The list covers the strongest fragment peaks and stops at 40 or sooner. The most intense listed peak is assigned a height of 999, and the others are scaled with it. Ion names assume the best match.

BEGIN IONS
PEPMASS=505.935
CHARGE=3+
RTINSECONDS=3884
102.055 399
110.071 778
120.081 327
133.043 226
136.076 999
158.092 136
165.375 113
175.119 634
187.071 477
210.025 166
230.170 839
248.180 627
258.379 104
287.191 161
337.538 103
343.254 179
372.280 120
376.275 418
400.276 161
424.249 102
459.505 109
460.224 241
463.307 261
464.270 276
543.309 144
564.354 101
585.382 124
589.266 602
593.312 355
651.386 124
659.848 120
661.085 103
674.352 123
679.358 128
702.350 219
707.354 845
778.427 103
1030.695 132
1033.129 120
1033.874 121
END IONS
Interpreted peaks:
376.275  y1 +K[+229.1629]
463.307  y2 +S
564.354  y3 +T
651.386  y4 +S
464.270  y6^2+ +IY
460.224  b2 +[+229.1629]-DD
589.266  b3 +E
702.350  b4 +I
674.352  a4
102.055  imm E
136.076  imm Y
230.170  whole tag
Likeliest peptide: [+229.1629]-DDEIYSTSK[+229.1629] 99%
Modifications: a TMT 6/10/11-plex tag on the N-terminus and a TMT 6/10/11-plex tag on K9; Calculated monoisotopic mass: 1514.7870 Da; Cleavages seen: 7 of 8; Protein: NEDD4-binding protein 2-like 2 (N4bp2l2, Q8JZS6); Protein positions: 112-120; Species: Mus musculus; Observed mass: 1514.783 Da

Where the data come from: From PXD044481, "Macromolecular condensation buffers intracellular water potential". Taxonomy: Mus musculus. Experimental condition: material: primary lung fibroblasts; tmt channels: control, hypoosmotic, hyperosmotic, low temperature, high temperature (duplicates) mixed in one run. Protein cleavage by trypsin. Fragment spectra were generated by HCD and measured on Q Exactive.